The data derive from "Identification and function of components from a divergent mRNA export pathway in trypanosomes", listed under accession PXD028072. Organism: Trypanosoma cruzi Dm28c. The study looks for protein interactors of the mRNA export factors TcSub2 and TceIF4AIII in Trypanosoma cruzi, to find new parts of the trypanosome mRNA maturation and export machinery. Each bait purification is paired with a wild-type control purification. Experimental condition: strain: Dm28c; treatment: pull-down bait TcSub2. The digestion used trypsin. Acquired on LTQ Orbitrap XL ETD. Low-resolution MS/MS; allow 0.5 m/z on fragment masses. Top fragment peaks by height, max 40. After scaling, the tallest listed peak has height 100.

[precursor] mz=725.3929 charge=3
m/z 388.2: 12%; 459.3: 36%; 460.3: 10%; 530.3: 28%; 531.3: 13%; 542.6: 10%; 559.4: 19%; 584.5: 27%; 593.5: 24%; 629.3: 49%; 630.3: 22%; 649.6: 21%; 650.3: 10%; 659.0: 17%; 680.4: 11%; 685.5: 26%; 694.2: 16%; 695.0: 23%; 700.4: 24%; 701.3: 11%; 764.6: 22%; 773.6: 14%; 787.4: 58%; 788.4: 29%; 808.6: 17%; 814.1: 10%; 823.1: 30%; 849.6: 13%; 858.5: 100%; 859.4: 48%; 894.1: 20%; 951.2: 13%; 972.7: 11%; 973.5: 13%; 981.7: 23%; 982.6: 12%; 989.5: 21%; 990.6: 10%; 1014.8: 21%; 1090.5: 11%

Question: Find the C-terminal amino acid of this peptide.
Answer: K, that is, lysine.

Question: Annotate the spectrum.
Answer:
m/z 388.2: y3
m/z 459.3: y4
m/z 530.3: y5
m/z 629.3: y6
m/z 700.4: y7
m/z 787.4: y8
m/z 989.5: y10
m/z 1090.5: y11
m/z 808.6: y16 2+
m/z 981.7: y19 2+
m/z 559.4: b5
m/z 542.6: b10 2+
m/z 593.5: b11 2+
m/z 659.0: b12 2+
m/z 773.6: b15 2+
m/z 823.1: b16 2+
m/z 894.1: b18 2+
m/z 1014.8: b20 2+
m/z 814.1: b16-H2O 2+
m/z 849.6: b17-H2O 2+
m/z 858.5: y9 or b17 2+
m/z 460.3: y4 isotope
m/z 531.3: y5 isotope
m/z 630.3: y6 isotope
m/z 701.3: y7 isotope
m/z 788.4: y8 isotope
m/z 990.6: y10 isotope

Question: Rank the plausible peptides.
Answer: VIFKAPGENQTMASAVAALQK (99%)

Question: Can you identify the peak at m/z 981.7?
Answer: The identity of the m/z 981.7 peak is y19 2+: the last 19 residues (FKAPGENQTMASAVAALQK), charge 2+.

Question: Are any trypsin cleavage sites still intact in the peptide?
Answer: Cleavage was missed after K4, for a total of 1.